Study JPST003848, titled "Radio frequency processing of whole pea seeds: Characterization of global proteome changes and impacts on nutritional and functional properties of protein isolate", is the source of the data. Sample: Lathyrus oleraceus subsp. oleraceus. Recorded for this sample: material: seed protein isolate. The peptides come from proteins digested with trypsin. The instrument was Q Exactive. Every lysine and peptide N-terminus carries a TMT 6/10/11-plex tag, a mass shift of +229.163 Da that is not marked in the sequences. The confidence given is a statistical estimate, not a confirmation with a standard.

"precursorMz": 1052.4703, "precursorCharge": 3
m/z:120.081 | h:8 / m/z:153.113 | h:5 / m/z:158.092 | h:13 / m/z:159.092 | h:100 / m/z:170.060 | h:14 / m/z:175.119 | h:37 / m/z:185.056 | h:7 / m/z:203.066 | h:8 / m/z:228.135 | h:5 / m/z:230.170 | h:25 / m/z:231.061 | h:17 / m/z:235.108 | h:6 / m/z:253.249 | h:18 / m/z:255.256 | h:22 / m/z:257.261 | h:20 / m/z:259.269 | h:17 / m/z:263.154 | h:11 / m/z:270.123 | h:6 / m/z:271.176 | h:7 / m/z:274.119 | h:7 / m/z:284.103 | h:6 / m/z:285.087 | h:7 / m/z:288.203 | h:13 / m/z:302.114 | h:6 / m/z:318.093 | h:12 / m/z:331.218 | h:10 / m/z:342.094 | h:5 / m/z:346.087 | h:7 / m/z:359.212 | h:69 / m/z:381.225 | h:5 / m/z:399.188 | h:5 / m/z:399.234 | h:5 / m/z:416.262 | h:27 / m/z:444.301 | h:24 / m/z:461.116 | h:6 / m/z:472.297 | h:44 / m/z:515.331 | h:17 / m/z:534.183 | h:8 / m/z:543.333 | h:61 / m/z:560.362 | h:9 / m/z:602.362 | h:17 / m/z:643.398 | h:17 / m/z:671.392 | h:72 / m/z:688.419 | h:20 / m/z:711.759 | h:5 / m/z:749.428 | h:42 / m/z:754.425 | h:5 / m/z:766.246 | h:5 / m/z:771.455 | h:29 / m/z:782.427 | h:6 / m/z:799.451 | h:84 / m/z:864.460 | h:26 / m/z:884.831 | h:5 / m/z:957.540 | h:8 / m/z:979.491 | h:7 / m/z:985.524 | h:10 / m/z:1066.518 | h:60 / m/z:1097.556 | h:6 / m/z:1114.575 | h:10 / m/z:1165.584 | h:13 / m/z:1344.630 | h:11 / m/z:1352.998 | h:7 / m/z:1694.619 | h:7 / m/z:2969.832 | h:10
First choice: EIAQQWEDDWDDDDVSDDFSVQLR
Confidence in the match: high
PTMs: only the fixed ones
Molecular formula: C133[13C]4H196N33[15N]O52
Intensity explained: 81%
Protein match: 26S proteasome complex subunit SEM1 (KIW84_053341, A0A9D4WSP7)
Measured neutral mass: 3154.389 Da
Order not fixed by the main ion series: W10-D14
Identified fragments:
m/z:120.081 | h:8 | ann:imm(F) / m/z:153.113 | h:5 | ann:unassigned / m/z:158.092 | h:13 | ann:y1-NH3 / m/z:159.092 | h:100 | ann:imm(W) / m/z:170.060 | h:14 | ann:unassigned / m/z:175.119 | h:37 | ann:y1 / m/z:185.056 | h:7 | ann:internal SD-H2O / m/z:203.066 | h:8 | ann:internal SD / m/z:228.135 | h:5 | ann:internal VQ / m/z:230.170 | h:25 | ann:tag ion / m/z:231.061 | h:17 | ann:internal DD / m/z:235.108 | h:6 | ann:internal FS / m/z:253.249 | h:18 | ann:unassigned / m/z:255.256 | h:22 | ann:unassigned / m/z:257.261 | h:20 | ann:unassigned / m/z:259.269 | h:17 | ann:unassigned / m/z:263.154 | h:11 | ann:unassigned / m/z:270.123 | h:6 | ann:unassigned / m/z:271.176 | h:7 | ann:y2-NH3 / m/z:274.119 | h:7 | ann:internal DW-CO / m/z:284.103 | h:6 | ann:unassigned / m/z:285.087 | h:7 | ann:unassigned / m/z:288.203 | h:13 | ann:y2 / m/z:302.114 | h:6 | ann:internal DW / m/z:318.093 | h:12 | ann:internal SDD / m/z:331.218 | h:10 | ann:a1 / m/z:342.094 | h:5 | ann:unassigned / m/z:346.087 | h:7 | ann:internal DDD / m/z:359.212 | h:69 | ann:b1 / m/z:381.225 | h:5 | ann:unassigned / m/z:399.188 | h:5 | ann:unassigned / m/z:399.234 | h:5 | ann:y3-NH3 / m/z:416.262 | h:27 | ann:y3 / m/z:444.301 | h:24 | ann:a2 / m/z:461.116 | h:6 | ann:internal DDDD / m/z:472.297 | h:44 | ann:b2 / m/z:515.331 | h:17 | ann:y4 / m/z:534.183 | h:8 | ann:unassigned / m/z:543.333 | h:61 | ann:b3 / m/z:560.362 | h:9 | ann:unassigned / m/z:602.362 | h:17 | ann:y5 / m/z:643.398 | h:17 | ann:a4 / m/z:671.392 | h:72 | ann:b4 / m/z:688.419 | h:20 | ann:unassigned / m/z:711.759 | h:5 | ann:unassigned / m/z:749.428 | h:42 | ann:y6 / m/z:754.425 | h:5 | ann:unassigned / m/z:766.246 | h:5 | ann:unassigned / m/z:771.455 | h:29 | ann:a5 / m/z:782.427 | h:6 | ann:b5-NH3 / m/z:799.451 | h:84 | ann:b5 / m/z:864.460 | h:26 | ann:y7 / m/z:884.831 | h:5 | ann:unassigned / m/z:957.540 | h:8 | ann:a6 / m/z:979.491 | h:7 | ann:y8 / m/z:985.524 | h:10 | ann:b6 / m/z:1066.518 | h:60 | ann:y9 / m/z:1097.556 | h:6 | ann:b7-NH3 / m/z:1114.575 | h:10 | ann:b7 / m/z:1165.584 | h:13 | ann:y10 / m/z:1344.630 | h:11 | ann:b9 / m/z:1352.998 | h:7 | ann:unassigned / m/z:1694.619 | h:7 | ann:unassigned / m/z:2969.832 | h:10 | ann:unassigned